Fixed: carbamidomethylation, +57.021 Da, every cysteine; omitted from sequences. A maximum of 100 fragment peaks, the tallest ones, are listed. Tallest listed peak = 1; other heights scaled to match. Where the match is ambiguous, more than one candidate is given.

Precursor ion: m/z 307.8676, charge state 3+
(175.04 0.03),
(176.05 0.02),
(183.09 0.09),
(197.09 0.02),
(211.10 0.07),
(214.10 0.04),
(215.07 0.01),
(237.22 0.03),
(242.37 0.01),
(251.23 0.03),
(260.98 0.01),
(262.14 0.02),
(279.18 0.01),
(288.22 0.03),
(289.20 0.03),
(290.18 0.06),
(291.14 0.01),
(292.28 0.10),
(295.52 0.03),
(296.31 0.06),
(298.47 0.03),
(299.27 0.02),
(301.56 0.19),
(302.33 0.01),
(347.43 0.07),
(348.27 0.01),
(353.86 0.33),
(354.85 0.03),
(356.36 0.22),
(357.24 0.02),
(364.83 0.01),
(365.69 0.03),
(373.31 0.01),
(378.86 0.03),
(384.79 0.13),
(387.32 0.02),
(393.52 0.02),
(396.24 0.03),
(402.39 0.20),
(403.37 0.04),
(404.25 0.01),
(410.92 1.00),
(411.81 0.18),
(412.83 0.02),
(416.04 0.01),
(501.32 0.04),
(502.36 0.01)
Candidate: PIPLPTRK (95%)
Formula: C43H76N12O10 | Explained intensity: 12% | Bonds covered: 2 of 7 | Residues the ladder does not order: P1-I2, P3-L4, P5-K8
Identified fragments: a(2) 183.09 | b(3)-H2O 290.18 | y(6)(2+) 356.36 | y(4) 501.32 | y(4) isotope 502.36

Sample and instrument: enzyme=trypsin. Spectra were recorded on LTQ Orbitrap Elite using CID fragmentation. Low-resolution MS/MS; allow 0.5 m/z on fragment masses.